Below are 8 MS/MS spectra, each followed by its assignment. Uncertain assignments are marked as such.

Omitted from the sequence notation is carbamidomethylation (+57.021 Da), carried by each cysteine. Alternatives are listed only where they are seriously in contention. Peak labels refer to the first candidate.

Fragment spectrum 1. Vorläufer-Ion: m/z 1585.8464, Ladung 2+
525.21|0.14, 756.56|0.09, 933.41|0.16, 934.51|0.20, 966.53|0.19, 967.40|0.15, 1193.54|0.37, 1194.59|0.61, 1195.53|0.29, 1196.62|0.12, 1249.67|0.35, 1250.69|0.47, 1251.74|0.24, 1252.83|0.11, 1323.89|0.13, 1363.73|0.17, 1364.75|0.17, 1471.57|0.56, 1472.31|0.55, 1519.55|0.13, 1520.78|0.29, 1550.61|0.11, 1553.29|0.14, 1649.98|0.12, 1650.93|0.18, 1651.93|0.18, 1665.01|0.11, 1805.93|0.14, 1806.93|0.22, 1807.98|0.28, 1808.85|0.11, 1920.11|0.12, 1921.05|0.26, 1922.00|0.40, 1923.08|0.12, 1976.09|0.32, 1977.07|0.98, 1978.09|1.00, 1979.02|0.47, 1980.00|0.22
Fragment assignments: y5 525.21, y9 933.41, y11 +PY 1193.54, y13 +GI 1363.73, y19 1920.11, b11 1250.69, b15 1650.93, b17 +GV 1806.93, b19 +GI 1977.07, b28^2 1471.57, y18-NH3 1805.93, b11 M+1 1251.74, y13 M+1 1364.75, b15 M+1 1651.93, b17 M+1 1807.98, b19 M+1 1978.09
Candidate peptides:
1) WVTLVRPN[Deamidated]PGEPGFVGVGIPYPDPVPAQPI isolated at M+1 (prob. 45%)
2) WVTLVRPNPGEPGFVGVGIPYPDPVPAQ[Deamidated]PI isolated at M+1 (prob. 35%)
3) WVTLVRPNPGEPGFVGVGIPYPDPVPAQPI isolated at M+2 (prob. 10%)
Deamidation and a 13C precursor both add about 1 Da.
From protein: Galactose oxidase-like Early set domain-containing protein (CHLRE_17g732350v5, A0A2K3CR29) | Residues: 1080-1109 | Taxon: Chlamydomonas reinhardtii

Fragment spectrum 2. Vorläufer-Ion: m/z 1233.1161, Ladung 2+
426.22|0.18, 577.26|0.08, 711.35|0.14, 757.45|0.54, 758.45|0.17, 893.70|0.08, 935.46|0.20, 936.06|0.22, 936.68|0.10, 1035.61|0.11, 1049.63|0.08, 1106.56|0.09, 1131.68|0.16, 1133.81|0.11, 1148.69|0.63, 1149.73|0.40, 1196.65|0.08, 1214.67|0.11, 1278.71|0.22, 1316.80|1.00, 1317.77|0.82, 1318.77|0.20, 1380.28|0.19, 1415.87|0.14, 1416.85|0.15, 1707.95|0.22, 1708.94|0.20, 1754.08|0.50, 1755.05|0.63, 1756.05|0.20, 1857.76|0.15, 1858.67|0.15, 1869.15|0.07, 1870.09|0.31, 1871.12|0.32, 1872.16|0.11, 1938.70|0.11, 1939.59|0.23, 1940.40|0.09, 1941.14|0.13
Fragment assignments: y7 757.45, y9 +YD 1035.61, y10 +A 1106.56, y12 +PL 1316.80, y13 +V 1415.87, y16 +PQL 1754.08, y17 +D 1869.15, y17^2 935.46, b8 711.35, b11 +PQL 1049.63, b12 +V 1148.69, b17 1707.95, b12-NH3 1131.68, y4 or a5 426.22, y7 M+1 758.45, b12 M+1 1149.73, y12 M+1 1317.77, y13 M+1 1416.85, b17 M+1 1708.94, y16 M+1 1755.05
Candidate peptides:
1) GGPNQAADPQLVPLAYDPYAPPGR isolated at M+1 (prob. 90%)
Mods: none | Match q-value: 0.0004 | From protein: FAS1 domain-containing protein (CHLRE_16g693950v5, A0A2K3CSC7) | Residues: 688-711 | Taxon: Chlamydomonas reinhardtii

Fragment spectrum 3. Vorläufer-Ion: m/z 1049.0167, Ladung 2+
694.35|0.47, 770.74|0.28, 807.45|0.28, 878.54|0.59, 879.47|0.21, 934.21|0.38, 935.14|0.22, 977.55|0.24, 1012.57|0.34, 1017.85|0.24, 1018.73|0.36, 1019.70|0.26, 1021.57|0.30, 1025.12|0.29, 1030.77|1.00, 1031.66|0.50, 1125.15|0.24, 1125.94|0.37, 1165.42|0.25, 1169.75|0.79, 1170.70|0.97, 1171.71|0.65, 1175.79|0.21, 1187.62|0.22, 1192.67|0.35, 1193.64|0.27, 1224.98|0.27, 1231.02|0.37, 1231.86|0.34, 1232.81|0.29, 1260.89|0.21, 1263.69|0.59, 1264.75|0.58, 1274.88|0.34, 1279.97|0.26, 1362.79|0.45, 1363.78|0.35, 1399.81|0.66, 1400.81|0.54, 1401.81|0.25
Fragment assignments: y6 694.35, y7 +L 807.45, y8 +A 878.54, y9 +V 977.55, y11 +NT 1192.67, y12 +A 1263.69, y13 +V 1362.79, b10 1018.73, y8 M+1 879.47, b10 M+1 1019.70, y11 M+1 1193.64, y12 M+1 1264.75, y13 M+1 1363.78
Candidate peptides:
1) YPAAMSLVANTVALTCNSGR isolated at M+1 (prob. 90%)
Mods: only the fixed ones | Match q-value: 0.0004 | From protein: Flagellar associated protein (CHLRE_12g487700v5, A0A2K3D2B3) | Residues: 413-432 | Taxon: Chlamydomonas reinhardtii

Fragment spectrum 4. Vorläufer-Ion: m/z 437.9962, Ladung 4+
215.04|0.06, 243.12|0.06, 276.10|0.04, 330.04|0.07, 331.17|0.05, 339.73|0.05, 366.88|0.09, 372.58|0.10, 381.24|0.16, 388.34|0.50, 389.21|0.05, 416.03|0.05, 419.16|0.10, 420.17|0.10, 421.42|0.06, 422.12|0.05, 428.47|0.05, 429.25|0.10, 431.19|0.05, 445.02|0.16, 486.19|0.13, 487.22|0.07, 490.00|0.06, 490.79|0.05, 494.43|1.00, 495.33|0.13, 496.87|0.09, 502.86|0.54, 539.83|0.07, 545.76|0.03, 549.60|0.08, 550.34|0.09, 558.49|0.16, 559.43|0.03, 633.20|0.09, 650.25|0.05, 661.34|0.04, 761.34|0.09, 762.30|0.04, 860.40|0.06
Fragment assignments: y5^2 339.73, y6^2 +P 388.34, y7^2 +L 445.02, y8^2 +V 494.43, y9^2 +Q 558.49, y13^3 502.86, b2 +LE 243.12, b5 +GGE 486.19, b6 +F 633.20, b7 +Q 761.34, b7^2 381.24, b8 +V 860.40, b7 M+1 762.30
Candidate peptides:
1) LEGGEFQVLPHLRPR isolated at M+1 (prob. 99%)
Mods: none | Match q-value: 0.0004 | From protein: Uncharacterized protein (CHLRE_06g291300v5, A8J2J1) | Residues: 71-85 | Taxon: Chlamydomonas reinhardtii

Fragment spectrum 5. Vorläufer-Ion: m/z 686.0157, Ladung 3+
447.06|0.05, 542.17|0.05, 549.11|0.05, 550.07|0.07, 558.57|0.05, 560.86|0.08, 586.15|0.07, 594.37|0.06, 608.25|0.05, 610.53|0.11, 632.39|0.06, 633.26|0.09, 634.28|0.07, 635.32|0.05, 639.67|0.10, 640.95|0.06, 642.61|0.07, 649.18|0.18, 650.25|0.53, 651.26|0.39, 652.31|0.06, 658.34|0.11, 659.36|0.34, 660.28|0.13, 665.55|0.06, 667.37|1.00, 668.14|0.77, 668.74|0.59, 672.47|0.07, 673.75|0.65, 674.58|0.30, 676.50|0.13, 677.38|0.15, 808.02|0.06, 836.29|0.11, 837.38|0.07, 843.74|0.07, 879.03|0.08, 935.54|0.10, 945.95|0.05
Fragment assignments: y4 447.06, y5 +F 594.37, y8 +NAG 836.29, y15^2 808.02, y17^2 +AA 879.03, b6 542.17, b11^2 560.86, b12^2 +V 610.53, b13^2 +N 667.37, y6-H2O 633.26, b13-H2O^2 658.34, y9 or y18^2 935.54, y8 M+1 837.38
Candidate peptides:
1) ANLAATFVNAFVNAGFGQDK isolated at M+1 (prob. 99%)
Mods: none | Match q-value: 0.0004 | From protein: 26S proteasome non-ATPase regulatory subunit 2 homolog (CHLRE_16g676197v5, A0A2K3CVU3) | Residues: 365-384 | Taxon: Chlamydomonas reinhardtii

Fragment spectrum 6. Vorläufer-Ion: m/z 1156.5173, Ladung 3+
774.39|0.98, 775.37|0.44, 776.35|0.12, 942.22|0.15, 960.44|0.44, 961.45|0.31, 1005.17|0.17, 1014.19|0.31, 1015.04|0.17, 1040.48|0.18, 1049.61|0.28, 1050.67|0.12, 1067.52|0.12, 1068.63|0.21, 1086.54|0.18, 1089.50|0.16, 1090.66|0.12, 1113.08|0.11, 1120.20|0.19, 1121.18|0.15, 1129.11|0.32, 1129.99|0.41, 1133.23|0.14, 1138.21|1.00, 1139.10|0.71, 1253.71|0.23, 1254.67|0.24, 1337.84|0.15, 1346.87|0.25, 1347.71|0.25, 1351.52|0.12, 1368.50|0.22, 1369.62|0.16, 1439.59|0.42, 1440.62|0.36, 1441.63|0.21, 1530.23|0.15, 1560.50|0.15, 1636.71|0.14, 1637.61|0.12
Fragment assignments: y6 774.39, y7 +W 960.44, y8 +E 1089.50, y17^2 1014.19, y18^2 +A 1049.61, b13 1368.50, b14 +A 1439.59, b24^2 1253.71, b25^2 +W 1346.87, y18-H2O^2 1040.48, b13-NH3 1351.52, y6 M+1 775.37, y7 M+1 961.45, y8 M+1 1090.66, b13 M+1 1369.62, b14 M+1 1440.62
Candidate peptides:
1) LGGSQLM[Oxidation]EDGNSYAPVFASSDSFEWPTWQSR isolated at M+2 (prob. 55%)

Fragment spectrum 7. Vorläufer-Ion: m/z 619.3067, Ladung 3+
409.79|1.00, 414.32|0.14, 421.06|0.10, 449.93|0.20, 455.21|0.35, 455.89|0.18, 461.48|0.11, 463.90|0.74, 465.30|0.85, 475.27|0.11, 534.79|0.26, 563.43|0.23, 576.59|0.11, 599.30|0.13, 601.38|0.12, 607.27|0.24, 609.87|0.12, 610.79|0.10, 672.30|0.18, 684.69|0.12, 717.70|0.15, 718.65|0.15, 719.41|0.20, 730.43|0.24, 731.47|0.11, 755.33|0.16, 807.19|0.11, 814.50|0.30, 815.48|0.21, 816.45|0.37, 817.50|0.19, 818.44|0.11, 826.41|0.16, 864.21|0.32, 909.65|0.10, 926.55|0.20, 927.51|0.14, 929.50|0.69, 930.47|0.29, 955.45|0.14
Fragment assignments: y8 929.50, y8^2 465.30, y10^2 +PV 563.43, y15^2 864.21, b5 599.30, b6 +M 730.43, b7^2 +P 414.32, b8 +V 926.55, b8^2 463.90, b6 M+1 731.47, b8 M+1 927.51, y8 M+1 930.47
Candidate peptides:
1) KAVYHMPVPENEEPSK isolated at M+1 (prob. 70%)

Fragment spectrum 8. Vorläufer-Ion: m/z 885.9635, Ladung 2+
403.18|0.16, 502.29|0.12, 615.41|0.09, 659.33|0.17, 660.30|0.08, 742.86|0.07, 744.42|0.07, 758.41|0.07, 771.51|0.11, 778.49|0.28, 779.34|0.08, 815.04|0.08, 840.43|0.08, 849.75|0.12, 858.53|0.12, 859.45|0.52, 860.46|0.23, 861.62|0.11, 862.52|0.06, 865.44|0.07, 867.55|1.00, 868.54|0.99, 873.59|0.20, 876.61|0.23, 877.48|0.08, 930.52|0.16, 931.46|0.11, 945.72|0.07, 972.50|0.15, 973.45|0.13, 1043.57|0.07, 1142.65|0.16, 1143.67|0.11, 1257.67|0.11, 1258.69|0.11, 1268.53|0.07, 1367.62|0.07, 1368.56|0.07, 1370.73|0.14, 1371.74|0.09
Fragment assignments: y5 659.33, y6 +V 758.41, y7 +T 859.45, y8 +L 972.50, y10 +GL 1142.65, y11 +D 1257.67, y12 +L 1370.73, b12 1258.69, precursor-H2O^2 876.61, y5 M+1 660.30, y7 M+1 860.46, y10 M+1 1143.67, y12 M+1 1371.74
Candidate peptides:
1) NDAVLDGLLTVFHAER isolated at M+1 (prob. 99%)
Mods: none | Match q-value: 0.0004 | From protein: Pyruvate kinase (CHLRE_06g280950v5, A0A2K3DPM5) | Residues: 189-204 | Taxon: Chlamydomonas reinhardtii

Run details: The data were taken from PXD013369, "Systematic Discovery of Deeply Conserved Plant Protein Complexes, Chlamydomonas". Organism: Chlamydomonas reinhardtii. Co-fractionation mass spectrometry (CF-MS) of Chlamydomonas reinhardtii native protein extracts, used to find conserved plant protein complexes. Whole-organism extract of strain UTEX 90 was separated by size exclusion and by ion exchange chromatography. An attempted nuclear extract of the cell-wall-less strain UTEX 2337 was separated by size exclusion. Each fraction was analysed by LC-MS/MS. Protease for the digest: trypsin. MS2 resolution: low (0.5 m/z tolerance).